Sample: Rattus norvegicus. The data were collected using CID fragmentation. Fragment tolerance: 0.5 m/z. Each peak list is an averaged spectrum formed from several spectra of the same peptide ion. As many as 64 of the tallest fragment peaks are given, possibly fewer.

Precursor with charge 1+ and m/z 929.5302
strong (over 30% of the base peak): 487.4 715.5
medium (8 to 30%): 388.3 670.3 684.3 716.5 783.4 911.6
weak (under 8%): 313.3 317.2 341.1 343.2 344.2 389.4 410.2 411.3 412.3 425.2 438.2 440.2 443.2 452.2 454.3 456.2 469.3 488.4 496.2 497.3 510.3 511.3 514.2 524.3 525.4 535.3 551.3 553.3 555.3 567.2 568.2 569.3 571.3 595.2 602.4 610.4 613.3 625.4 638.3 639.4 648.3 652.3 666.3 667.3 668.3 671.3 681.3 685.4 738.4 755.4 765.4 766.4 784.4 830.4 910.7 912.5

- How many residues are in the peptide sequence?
  The peptide has 9 residues.

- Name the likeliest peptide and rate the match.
  VDLDVAGLK (0.99)

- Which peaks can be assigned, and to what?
  y4 388.3
y4 iso1 389.4
y5 487.4
y5 iso1 488.4
b7 670.3
b7 iso1 671.3
y7 715.5
y7 iso1 716.5
b8 783.4
b8 iso1 784.4
precursor-H2O 911.6

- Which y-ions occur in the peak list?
  y4, y5 and y7.